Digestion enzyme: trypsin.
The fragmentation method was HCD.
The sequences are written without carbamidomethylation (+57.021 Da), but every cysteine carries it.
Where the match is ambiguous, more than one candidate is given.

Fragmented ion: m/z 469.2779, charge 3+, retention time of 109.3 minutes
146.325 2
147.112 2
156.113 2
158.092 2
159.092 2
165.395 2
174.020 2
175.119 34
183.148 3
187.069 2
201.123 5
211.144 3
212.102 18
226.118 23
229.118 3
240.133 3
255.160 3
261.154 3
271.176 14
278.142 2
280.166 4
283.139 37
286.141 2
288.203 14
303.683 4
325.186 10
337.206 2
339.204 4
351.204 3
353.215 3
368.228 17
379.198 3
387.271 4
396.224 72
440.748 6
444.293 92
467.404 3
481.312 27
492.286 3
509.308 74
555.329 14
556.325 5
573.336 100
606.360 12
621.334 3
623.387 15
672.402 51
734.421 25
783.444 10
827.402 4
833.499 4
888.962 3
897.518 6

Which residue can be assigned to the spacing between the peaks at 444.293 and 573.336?
With a residue mass of 129.043, glutamate (E) matches the gap of 129.043.

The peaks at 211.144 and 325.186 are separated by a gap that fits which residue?
They sit 114.042 apart, and that matches asparagine (N) (residue mass 114.043).

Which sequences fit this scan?
IPNALPQVEGVIR (confident)

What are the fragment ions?
158.092	y1-NH3
175.119	y1
183.148	a2
187.069	int EG
201.123	int VE-CO
211.144	b2
212.102	int PN
226.118	int PQ
229.118	int VE
271.176	y2-NH3
283.139	int PNA
286.141	int VEG
288.203	y2
325.186	b3
339.204	int LPQ
368.228	a4
379.198	b4-NH3
387.271	y3
396.224	b4
440.748	y8-NH3^2+
444.293	y4
481.312	a5
492.286	b5-NH3
509.308	b5
555.329	y5-H2O
573.336	y5
606.360	b6
621.334	int PNALPQ
672.402	y6
734.421	b7
897.518	y8